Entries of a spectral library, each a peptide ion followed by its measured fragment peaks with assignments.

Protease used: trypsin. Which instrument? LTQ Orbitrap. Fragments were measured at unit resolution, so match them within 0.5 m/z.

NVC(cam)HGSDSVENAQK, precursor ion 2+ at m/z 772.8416
```text
  (258.3 5%)
  (374.3 8%) b3
  (443.2 6%) y4-NH3
  (460.3 14%) y4
  (461.2 6%) y4 isotope
  (511.4 8%) b4
  (568.3 5%) b5
  (586.5 14%) y11^2
  (587.4 5%)
  (589.4 15%) y5
  (613.1 4%)
  (626.8 8%)
  (627.7 5%)
  (649.0 9%)
  (649.8 4%)
  (655.4 6%) b6
  (657.6 17%)
  (658.9 15%)
  (666.6 100%) y12^2
  (667.4 27%)
  (668.1 5%)
  (688.3 6%) y6
  (689.5 5%)
  (691.2 5%)
  (706.9 4%) y13-H2O^2
  (708.5 7%)
  (714.5 4%)
  (715.9 28%) y13^2
  (718.0 5%)
  (719.2 15%)
  (720.8 13%)
  (721.5 14%)
  (735.2 5%)
  (752.3 4%) b7-H2O
  (753.5 17%)
  (754.5 18%)
  (755.6 63%)
  (756.7 16%)
  (760.8 7%)
  (762.3 23%)
  (763.0 34%)
  (764.2 67%) parent-H2O^2
  (765.0 38%)
  (872.3 5%)
  (938.5 7%) b9-H2O
  (956.2 6%)
  (977.3 13%) y9
  (1034.5 49%) y10
  (1035.5 16%) y10 isotope
  (1036.5 7%)
  (1085.3 20%)
  (1086.3 15%)
  (1087.4 7%)
  (1155.3 7%)
  (1171.6 47%) y11
  (1172.5 20%) y11 isotope
  (1270.6 6%) b12
  (1271.6 5%) b12 isotope
  (1314.7 6%)
  (1331.6 9%) y12
  (1381.6 4%) b13-NH3
  (1398.6 11%) b13
  (1399.6 11%) b13 isotope
  (1400.5 7%)
```
Confidence in the match: 99%

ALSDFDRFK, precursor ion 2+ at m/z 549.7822
```text
  (185.1 5%)
  (221.1 11%)
  (294.4 3%) y2
  (295.2 3%)
  (322.3 5%)
  (356.7 8%)
  (357.4 4%)
  (369.1 9%)
  (387.3 8%) b4
  (442.5 7%)
  (448.8 10%) y7-H2O^2
  (450.4 40%) y3
  (451.4 7%) y3 isotope
  (457.1 3%)
  (458.0 100%) y7^2
  (458.9 8%)
  (461.0 3%)
  (465.3 5%)
  (476.9 3%)
  (484.5 3%)
  (485.5 3%)
  (514.5 13%) y8^2
  (517.1 71%)
  (518.1 18%)
  (519.1 10%)
  (520.3 3%)
  (523.7 4%)
  (526.5 4%)
  (527.8 5%)
  (529.0 4%)
  (530.7 7%)
  (531.6 10%)
  (532.7 33%)
  (534.3 10%) b5
  (538.2 5%)
  (539.7 14%)
  (540.7 41%) parent-H2O^2
  (541.5 26%)
  (565.4 8%) y4
  (579.2 4%)
  (631.0 3%)
  (644.0 3%)
  (649.3 13%) b6
  (650.5 4%) b6 isotope
  (655.7 3%)
  (672.7 3%)
  (684.6 4%)
  (692.0 6%)
  (694.4 4%) y5-H2O
  (696.7 4%)
  (712.5 30%) y5
  (713.5 12%) y5 isotope
  (805.3 4%)
  (822.5 3%)
  (827.5 13%) y6
  (828.4 5%) y6 isotope
  (896.4 9%) y7-H2O
  (897.5 6%)
  (914.5 41%) y7
  (915.5 25%) y7 isotope
  (916.6 4%)
  (952.4 12%)
  (953.4 7%)
  (970.3 6%)
```
Confidence in the match: 99%

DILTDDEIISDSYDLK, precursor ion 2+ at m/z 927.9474
```text
  (375.3 12%) y3
  (538.2 9%) y4
  (625.4 19%) y5
  (712.5 33%)
  (713.6 18%)
  (740.4 33%) y6
  (741.5 8%) y6 isotope
  (802.2 17%) b7
  (805.2 9%)
  (811.5 22%)
  (812.5 12%)
  (814.2 37%) y14^2
  (815.1 7%)
  (827.4 100%) y7
  (828.4 44%) y7 isotope
  (881.8 8%)
  (891.0 11%)
  (897.4 17%) b8-H2O
  (898.3 13%) b8-H2O isotope
  (909.2 7%)
  (910.6 13%)
  (914.7 10%)
  (915.3 56%) b8
  (916.4 25%) b8 isotope
  (917.5 13%)
  (940.5 17%) y8
  (941.4 14%)
  (983.8 17%)
  (997.4 14%)
  (998.5 10%)
  (1010.4 14%) b9-H2O
  (1011.5 10%) b9-H2O isotope
  (1024.2 8%)
  (1025.1 9%)
  (1028.4 71%) b9
  (1029.4 48%) b9 isotope
  (1033.0 11%)
  (1033.7 27%)
  (1034.6 12%)
  (1053.5 14%) y9
  (1054.5 7%) y9 isotope
  (1115.4 18%) b10
  (1116.4 11%) b10 isotope
  (1159.1 7%)
  (1182.7 11%) y10
  (1223.7 10%)
  (1230.3 17%) b11
  (1231.3 7%) b11 isotope
  (1260.5 11%)
  (1288.2 8%)
  (1317.2 10%)
  (1318.3 13%)
  (1412.5 8%) y12
  (1413.5 9%) y12 isotope
  (1462.3 9%)
  (1513.7 13%) y13
  (1514.5 10%)
  (1515.5 8%)
  (1594.9 10%)
  (1595.5 12%) b14
  (1690.4 9%)
  (1708.5 28%) b15
  (1709.4 13%) b15 isotope
  (1710.4 8%)
```
Confidence in the match: 99%